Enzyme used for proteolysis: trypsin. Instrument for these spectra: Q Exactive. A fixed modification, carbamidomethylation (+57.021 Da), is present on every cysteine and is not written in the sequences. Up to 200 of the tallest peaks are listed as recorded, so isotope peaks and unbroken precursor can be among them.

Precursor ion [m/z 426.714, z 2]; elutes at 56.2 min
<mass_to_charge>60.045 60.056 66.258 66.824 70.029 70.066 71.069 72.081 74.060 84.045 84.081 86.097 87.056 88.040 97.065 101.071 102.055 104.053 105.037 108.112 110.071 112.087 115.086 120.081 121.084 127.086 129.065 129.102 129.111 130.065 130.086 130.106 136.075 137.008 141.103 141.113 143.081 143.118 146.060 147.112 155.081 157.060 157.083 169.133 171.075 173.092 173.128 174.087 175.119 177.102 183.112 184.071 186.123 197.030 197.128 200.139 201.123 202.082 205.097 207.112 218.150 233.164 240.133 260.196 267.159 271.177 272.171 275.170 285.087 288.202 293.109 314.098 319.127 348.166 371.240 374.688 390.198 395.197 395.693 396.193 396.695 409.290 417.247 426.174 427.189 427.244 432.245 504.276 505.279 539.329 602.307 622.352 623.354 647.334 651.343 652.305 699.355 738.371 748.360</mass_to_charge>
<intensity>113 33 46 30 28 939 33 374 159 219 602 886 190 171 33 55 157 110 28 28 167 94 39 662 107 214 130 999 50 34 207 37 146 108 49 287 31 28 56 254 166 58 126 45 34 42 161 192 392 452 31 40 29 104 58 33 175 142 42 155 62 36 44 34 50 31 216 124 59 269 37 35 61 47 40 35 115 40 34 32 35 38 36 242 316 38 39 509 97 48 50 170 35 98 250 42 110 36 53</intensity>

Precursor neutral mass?
The m/z less the proton mass (1.00728), all multiplied by 2, is 851.413 Da.

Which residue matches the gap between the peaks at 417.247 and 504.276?
It works out to 87.029, which fits serine (S) (residue mass 87.032).

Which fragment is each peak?
60.045,S immonium
84.045,E-H2O immonium
86.097,L/I immonium
87.056,a1
102.055,E immonium
112.087,R-NH3 immonium
120.081,F immonium
121.084,F immonium iso1
174.087,a2
175.119,y1
184.071,b2-H2O
202.082,b2
271.177,y2-NH3
288.202,y2
417.247,y3
504.276,y4
505.279,y4 iso1
651.343,y5
738.371,y6

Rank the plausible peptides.
NSFSEIR
Confidence: 99%

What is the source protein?
Cyclin-dependent kinase-like 5 (CDKL5, A0A1D5RJM3, Macaca mulatta), residues 869 to 875 (other genes whose proteins hold it: 2).

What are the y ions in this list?
y1, y2, y3, y4, y5 and y6.

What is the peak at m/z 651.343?
The annotation at m/z 651.343 is y5, which stands for the last 5 residues (FSEIR), charge 1+.